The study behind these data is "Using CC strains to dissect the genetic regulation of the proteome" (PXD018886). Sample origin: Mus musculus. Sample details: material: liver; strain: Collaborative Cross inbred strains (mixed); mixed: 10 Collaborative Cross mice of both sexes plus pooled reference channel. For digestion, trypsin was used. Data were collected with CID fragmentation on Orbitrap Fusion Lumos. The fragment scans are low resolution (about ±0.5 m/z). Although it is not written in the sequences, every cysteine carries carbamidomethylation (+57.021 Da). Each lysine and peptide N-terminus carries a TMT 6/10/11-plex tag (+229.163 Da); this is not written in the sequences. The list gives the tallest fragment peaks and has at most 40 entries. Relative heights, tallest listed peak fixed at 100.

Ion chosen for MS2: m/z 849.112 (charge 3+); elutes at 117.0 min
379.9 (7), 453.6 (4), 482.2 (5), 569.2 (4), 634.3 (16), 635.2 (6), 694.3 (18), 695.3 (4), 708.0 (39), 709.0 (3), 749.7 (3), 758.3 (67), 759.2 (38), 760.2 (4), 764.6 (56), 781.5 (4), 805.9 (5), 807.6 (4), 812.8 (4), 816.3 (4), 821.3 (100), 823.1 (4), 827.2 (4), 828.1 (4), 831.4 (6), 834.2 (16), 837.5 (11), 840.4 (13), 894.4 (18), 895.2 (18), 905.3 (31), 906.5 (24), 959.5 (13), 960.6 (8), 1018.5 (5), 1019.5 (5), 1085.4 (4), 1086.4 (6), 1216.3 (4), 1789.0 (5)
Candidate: EFQPLDPTQELIFPPELM[Oxidation]R
Posterior probability: 90%
Other possibilities: none in contention
Matched intensity: 68%
Backbone bonds with an ion: 6 of 18
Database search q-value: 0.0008
Protein match: Aldehyde oxidase 3 (Aox3, G3X982)
Protein positions: 206-224
Peak assignments:
- y6, 758.3
- y6^2, 379.9
- y7, 905.3
- y8, 1018.5
- b3, 634.3
- b6, 959.5
- b10^2, 708.0
- b11^2, 764.6
- b12^2, 821.3
- b13^2, 894.4
- a5, 816.3
- b3 isotope, 635.2
- y6 isotope, 759.2
- b6 isotope, 960.6